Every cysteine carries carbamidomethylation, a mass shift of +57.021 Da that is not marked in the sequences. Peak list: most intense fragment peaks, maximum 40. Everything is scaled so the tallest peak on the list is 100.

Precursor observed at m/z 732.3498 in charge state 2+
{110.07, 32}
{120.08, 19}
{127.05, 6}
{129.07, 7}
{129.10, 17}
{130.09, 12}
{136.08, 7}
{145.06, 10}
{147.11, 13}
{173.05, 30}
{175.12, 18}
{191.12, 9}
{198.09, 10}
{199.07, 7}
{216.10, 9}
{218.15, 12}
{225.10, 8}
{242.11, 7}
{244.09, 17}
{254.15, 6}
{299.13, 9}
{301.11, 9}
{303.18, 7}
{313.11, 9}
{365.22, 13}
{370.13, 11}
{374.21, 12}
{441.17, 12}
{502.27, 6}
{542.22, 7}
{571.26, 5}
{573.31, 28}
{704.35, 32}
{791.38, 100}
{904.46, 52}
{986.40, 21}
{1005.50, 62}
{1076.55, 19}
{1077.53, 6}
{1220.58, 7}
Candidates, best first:
1. N[+0.9840]GAGSATLSMAQAGAR, probability 0.98
Mods: deamidation on N1
Elemental formula: C57H98N20O23S
Precursor error: +1.1 ppm
Cleavages seen: 13 of 15
From protein: Malate dehydrogenase (DASC09_047050, A0AAV5QS28)
Fragment annotation: y8 = 791.38, y10 = 1005.50, y9 = 904.46, y7 = 704.35, b2 = 173.05, y6 = 573.31, y11 = 1076.55, y1 = 175.12, b3 = 244.09, b6-H2O = 441.17, y4 = 374.21, b5-H2O = 370.13, a2 = 145.06, b4 = 301.11, a3 = 216.10, int. GA = 129.07, b7-H2O = 542.22, y3 = 303.18, y5 = 502.27

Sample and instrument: Sampled organism(s): Saccharomycopsis capsularis. The sample: strain: NRRL Y-17639; genotype: tRNA-Leu(CAG) deletion; material: cells; medium: YPD agar; time: 3 days vegetative growth. Proteins were cut into peptides with trypsin. Measurements were performed with Q Exactive as the instrument. The peak lists were processed by MaxQuant, which moves fragments of known charge to their 1+ m/z.